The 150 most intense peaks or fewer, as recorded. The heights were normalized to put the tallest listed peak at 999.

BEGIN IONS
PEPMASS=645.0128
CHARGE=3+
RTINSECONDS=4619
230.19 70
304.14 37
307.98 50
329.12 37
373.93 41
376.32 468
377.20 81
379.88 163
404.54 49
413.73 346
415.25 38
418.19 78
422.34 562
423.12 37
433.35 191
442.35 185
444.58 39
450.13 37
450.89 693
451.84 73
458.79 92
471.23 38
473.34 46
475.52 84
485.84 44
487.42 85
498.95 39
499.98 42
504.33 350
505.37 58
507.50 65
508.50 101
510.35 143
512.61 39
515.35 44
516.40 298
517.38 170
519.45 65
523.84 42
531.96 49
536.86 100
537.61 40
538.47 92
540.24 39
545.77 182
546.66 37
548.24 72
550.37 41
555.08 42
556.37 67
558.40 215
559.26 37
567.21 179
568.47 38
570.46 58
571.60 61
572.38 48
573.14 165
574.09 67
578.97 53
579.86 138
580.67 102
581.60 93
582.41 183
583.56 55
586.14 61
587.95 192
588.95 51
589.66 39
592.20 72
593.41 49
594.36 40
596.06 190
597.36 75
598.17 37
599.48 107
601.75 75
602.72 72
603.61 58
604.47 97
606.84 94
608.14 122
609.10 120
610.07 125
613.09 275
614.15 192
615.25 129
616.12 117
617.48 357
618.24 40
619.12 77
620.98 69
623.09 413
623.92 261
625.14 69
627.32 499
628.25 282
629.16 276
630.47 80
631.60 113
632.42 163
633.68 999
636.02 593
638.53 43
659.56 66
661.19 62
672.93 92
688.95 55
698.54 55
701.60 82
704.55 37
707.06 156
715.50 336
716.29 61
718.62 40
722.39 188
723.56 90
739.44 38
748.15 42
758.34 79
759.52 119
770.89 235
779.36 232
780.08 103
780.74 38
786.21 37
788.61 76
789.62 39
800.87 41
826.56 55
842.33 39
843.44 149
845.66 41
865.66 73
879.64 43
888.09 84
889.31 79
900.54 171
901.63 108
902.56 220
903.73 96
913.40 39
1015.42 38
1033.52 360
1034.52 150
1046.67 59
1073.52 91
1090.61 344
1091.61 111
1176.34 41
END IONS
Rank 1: [TMT6plex]-NTLTENMGPNQQK[TMT6plex] [99%]
Modified residues: a TMT 6/10/11-plex tag on the N-terminus and a TMT 6/10/11-plex tag on K13
Calculated monoisotopic mass: 1932.0141 Da
Matched intensity: 29%
From protein: E3 SUMO-protein ligase RanBP2 (Ranbp2, Q9ERU9)
Measured neutral mass: 1932.017 Da
Fragment matches: 376.32 is y1+ | 377.20 is y1+ isotope | 422.34 is y5++ | 450.89 is y6++ | 504.33 is y2+ | 505.37 is y2+ isotope | 516.40 is y7++ | 536.86 is b8-H2O++ | 545.77 is b8++ | 558.40 is b3+ | 559.26 is b3+ isotope | 632.42 is y3+ | 715.50 is b11++ | 779.36 is b12++ | 843.44 is y5+ | 900.54 is y6+ | 901.63 is y6+ isotope | 902.56 is b6+ | 903.73 is b6+ isotope | 1033.52 is b7+ | 1034.52 is b7+ isotope | 1090.61 is b8+ | 1091.61 is b8+ isotope

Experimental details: Sample organism: Mus musculus. The protease here was trypsin. Note that the data were acquired on Orbitrap Fusion Lumos with CID fragmentation. Fragments were measured at unit resolution, so match them within 0.5 m/z.